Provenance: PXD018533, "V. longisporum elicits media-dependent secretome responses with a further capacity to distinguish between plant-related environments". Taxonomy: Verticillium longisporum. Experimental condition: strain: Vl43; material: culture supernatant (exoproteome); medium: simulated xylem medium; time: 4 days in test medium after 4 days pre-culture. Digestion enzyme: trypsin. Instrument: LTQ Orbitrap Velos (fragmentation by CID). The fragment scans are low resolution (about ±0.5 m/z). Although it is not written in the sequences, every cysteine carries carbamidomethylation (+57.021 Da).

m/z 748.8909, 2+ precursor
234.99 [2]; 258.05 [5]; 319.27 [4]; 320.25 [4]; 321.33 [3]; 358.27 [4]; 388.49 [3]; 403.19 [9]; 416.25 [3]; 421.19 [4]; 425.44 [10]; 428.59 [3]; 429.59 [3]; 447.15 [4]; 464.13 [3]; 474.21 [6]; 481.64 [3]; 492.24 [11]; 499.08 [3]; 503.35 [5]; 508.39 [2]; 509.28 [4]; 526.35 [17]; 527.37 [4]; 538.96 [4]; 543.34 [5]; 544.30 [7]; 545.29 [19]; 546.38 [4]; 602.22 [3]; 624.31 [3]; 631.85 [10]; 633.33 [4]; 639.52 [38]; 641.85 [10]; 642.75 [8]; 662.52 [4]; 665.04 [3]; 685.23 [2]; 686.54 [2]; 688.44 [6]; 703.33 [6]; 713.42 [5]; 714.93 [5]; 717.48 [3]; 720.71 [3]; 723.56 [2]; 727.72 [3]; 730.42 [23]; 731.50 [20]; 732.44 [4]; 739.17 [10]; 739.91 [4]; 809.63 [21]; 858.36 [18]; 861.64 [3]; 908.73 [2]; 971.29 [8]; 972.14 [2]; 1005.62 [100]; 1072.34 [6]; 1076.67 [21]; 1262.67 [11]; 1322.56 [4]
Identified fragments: y3 +YSR = 425.44, y4 +T = 526.35, y5 +L = 639.52, y7 +GI = 809.63, y8 +V = 908.73, y9 +P = 1005.62, y9++ = 503.35, y10 +A = 1076.67, y10++ = 538.96, y12 +GE = 1262.67, y12++ = 631.85, y13++ +Y = 713.42, b2 +AY = 234.99, b4 +GE = 421.19, b5 +A = 492.24, b7 +PV = 688.44, b9 +GI = 858.36, b13 = 1322.56, y4-H2O = 508.39, y4-NH3 = 509.28, b4-H2O = 403.19, b5-H2O = 474.21, a5 = 464.13, p-H2O++ = 739.91, y4 13C = 527.37
Peptide candidates:
#1 AYGEAPVGILTYSR, 99%
Molecular formula: C68H105N17O21; Mass error: +0.1 ppm; Residues the ladder does not order: G3-E4, G8-I9, Y12-S13